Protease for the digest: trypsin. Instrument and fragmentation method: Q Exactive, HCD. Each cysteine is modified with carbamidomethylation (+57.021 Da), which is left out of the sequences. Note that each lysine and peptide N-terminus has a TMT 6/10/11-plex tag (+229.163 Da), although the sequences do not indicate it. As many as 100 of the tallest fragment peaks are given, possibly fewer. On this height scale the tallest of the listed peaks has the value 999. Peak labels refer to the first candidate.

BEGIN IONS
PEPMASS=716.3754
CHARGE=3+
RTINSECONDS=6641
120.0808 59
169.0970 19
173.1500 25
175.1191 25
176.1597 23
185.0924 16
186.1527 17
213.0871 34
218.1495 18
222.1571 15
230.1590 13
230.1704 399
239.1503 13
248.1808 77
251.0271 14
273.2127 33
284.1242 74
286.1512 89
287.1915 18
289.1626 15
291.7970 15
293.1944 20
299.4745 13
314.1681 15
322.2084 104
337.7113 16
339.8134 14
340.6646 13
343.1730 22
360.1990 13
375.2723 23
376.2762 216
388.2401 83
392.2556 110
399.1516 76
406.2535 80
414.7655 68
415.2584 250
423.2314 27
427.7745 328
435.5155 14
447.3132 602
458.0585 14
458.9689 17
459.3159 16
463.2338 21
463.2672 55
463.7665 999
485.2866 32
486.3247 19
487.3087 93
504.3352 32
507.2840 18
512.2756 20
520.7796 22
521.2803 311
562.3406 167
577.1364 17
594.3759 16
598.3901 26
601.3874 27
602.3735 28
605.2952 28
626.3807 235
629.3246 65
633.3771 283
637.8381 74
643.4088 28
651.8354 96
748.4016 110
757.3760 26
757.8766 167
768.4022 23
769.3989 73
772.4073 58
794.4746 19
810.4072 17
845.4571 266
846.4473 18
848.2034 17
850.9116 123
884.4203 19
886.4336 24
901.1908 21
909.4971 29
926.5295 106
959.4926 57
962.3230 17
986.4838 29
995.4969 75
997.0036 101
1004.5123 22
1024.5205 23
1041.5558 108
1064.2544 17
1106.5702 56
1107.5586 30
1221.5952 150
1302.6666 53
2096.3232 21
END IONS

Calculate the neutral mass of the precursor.
The expression (m/z − 1.00728) × 3 evaluates to 2146.104 Da.

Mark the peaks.
376.2762 is y1 +K, 447.3132 is y2 +A, 562.3406 is y3 +D, 633.3771 is y4 +A, 748.4016 is y5 +D, 845.4571 is y6 +P, 423.2314 is y6^2, 959.4926 is y7 +N, 1106.5702 is y8 +F, 1221.5952 is y9 +D, 287.1915 is b1 +G, 388.2401 is b2 +T, 487.3087 is b3 +V, 643.4088 is b4 +R, 322.2084 is b4^2, 406.2535 is b6^2 +PA, 926.5295 is b7 +N[+0.9840], 463.7665 is b7^2, 1041.5558 is b8 +D, 521.2803 is b8^2, 1302.6666 is b10 +FN, 651.8354 is b10^2, 757.8766 is b12^2 +PD, 850.9116 is b14^2 +AD, 886.4336 is b15^2 +A, 626.3807 is b4-17, 794.4746 is b6-17, 909.4971 is b7-17, 1024.5205 is b8-17, 512.2756 is b8-18^2, 459.3159 is a3, 169.0970 is int PA, 185.0924 is int PD-28, 213.0871 is int PD, 284.1242 is int PAN[+0.9840], 399.1516 is int PAN[+0.9840]D, 120.0808 is immonium F, 230.1704 is whole tag

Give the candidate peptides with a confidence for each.
GTVRPAN[+0.9840]DFNPDADAK [almost certain]

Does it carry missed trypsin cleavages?
The peptide contains none.